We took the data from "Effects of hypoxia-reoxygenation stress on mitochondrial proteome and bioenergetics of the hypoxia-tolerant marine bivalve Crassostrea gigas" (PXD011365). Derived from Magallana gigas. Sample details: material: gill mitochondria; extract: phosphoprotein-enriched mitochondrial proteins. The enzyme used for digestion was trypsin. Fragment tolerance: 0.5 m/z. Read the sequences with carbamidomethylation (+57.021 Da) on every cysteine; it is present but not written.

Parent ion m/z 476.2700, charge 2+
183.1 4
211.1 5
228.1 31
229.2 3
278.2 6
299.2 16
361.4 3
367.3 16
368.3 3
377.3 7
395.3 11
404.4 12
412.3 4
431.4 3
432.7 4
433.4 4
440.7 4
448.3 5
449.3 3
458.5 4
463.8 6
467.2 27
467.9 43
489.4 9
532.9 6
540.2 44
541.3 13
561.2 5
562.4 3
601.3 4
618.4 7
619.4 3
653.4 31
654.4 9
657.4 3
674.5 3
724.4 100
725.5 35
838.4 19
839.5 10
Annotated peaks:
mz,ion
278.2,y2
377.3,y3
540.2,y4
653.4,y5
724.4,y6
838.4,y7
228.1,b2
299.2,b3
412.3,b4
674.5,b6
211.1,b2-NH3
395.3,b4-NH3
657.4,b6-NH3
467.2,prec-H2O++
541.3,y4 iso1
654.4,y5 iso1
725.5,y6 iso1
839.5,y7 iso1
Proposed peptide: INAIYVMK [99%]
Mods: none | Calculated mass: 950.5259 Da | Backbone bonds with an ion: 6 of 7